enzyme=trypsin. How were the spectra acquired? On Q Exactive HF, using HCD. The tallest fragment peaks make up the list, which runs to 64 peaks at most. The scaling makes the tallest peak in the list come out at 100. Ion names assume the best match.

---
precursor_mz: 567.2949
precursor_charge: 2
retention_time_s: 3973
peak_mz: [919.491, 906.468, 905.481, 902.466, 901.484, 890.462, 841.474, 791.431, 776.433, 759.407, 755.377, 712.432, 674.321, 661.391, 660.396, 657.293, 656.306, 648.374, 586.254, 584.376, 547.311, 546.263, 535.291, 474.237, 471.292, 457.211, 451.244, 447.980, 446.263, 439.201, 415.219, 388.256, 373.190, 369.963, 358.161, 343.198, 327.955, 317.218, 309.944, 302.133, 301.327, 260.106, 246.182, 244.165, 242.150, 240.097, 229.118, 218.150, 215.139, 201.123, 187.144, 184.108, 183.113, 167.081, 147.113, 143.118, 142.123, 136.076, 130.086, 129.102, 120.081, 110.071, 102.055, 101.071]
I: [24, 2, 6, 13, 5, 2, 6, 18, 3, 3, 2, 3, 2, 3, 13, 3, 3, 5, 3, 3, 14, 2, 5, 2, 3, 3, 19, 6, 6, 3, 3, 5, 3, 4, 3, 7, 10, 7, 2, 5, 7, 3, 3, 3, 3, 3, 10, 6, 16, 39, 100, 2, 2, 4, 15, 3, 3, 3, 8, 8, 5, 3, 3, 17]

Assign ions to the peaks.
147.113: y1 +K | 218.150: y2 +A | 388.256: y4 +GI | 535.291: y5 +M[Oxidation] | 648.374: y6 +L | 776.433: y7 +Q | 905.481: y8 +E | 229.118: b2 +DL | 358.161: b3 +E | 129.102: y1-H2O | 130.086: y1-NH3 | 471.292: y5-CH4SO | 584.376: y6-CH4SO | 712.432: y7-CH4SO | 759.407: y7-NH3 | 841.474: y8-CH4SO | 201.123: a2 | 242.150: internal GIA | 101.071: imm Q | 102.055: imm E

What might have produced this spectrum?
- DLEQLM[Oxidation]GIAK [near certain]
Apparently also in the isolation window: TIQMLTEAVK (2+), giving 215.139: b2 | 246.182: y2 | 317.218: y3 | 343.198: b3 | 446.263: y4 | 474.237: b4 | 547.311: y5 | 660.396: y6 | 791.431: y7 | 919.491: y8